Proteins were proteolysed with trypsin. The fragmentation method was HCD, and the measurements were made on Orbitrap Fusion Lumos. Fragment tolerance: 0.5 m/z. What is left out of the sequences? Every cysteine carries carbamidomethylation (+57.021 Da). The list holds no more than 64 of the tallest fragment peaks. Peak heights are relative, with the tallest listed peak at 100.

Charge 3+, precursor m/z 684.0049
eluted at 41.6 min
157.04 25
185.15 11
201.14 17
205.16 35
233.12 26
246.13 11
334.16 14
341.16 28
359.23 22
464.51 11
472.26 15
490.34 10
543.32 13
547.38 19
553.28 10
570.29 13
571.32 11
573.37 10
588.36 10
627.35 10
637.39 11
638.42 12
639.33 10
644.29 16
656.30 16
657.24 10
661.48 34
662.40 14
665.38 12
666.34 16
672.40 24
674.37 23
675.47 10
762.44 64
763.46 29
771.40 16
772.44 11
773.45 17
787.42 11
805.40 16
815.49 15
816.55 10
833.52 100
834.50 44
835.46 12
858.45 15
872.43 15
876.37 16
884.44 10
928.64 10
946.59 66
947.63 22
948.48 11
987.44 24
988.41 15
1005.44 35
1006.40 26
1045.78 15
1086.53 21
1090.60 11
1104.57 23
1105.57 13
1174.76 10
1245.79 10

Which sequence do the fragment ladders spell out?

The neutral mass is 2048.993 Da for the 3+ precursor at m/z 684.0049.

The y series goes from the C-terminus, and its starting value is water plus a proton (19.018):
y2 246.13: +227.11 = maybe A + R, or K/Q + V, or L/I + N; order not shown
y3 359.23: +113.10 = L/I
y4 490.34: +131.11 = M
y5 547.38: +57.04 = G
y6 661.48: +114.10 = N
y7 762.44: +100.96 = T
y8 833.52: +71.08 = A
y9 946.59: +113.07 = L/I
y10 1045.78: +99.19 = V
y11 1174.76: +128.98 = E
y12 1245.79: +71.03 = A
Delta (MH+ - last y): 804.21 = a gap that this step does not resolve

b series, read from the N-terminus, starting from a proton (1.007):
b2 233.12: +232.11 = maybe M + T; order not shown
b3 334.16: +101.04 = T
b 674.37: +340.21 = a gap that this step does not resolve
b 805.40: +131.03 = M
b 876.37: +70.97 = A
b 1005.44: +129.07 = E
b 1104.57: +99.13 = V

What the steps support is [gap 232.11]T[gap 340.21]MAEVLATNGML[gap 227.11]; they leave the rest open. Any L could be I.

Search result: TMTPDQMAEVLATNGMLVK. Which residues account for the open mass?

TM weighs 232.088, for the gap of 232.11.
PDQ weighs 340.138, for the gap of 340.21.
VK weighs 227.163, for the gap of 227.11.
Calculated mass 2048.994 Da; observed 2048.993 Da.

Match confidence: confident
Explained peaks: {"a2": 205.16, "b2": 233.12, "y2": 246.13, "b3": 334.16, "y3": 359.23, "y4": 490.34, "y5": 547.38, "b6-18": 656.30, "y6": 661.48, "y6 isotope": 662.40, "b6": 674.37, "b6 isotope": 675.47, "y7": 762.44, "y7 isotope": 763.46, "b7-18": 787.42, "b7": 805.40, "y8-18": 815.49, "y8-18 isotope": 816.55, "y8": 833.52, "y8 isotope": 834.50, "b8": 876.37, "y9": 946.59, "y9 isotope": 947.63, "b9-18": 987.44, "b9-18 isotope": 988.41, "b9": 1005.44, "b9 isotope": 1006.40, "y10": 1045.78, "b10-18": 1086.53, "b10": 1104.57, "b10 isotope": 1105.57, "y11": 1174.76, "y12": 1245.79}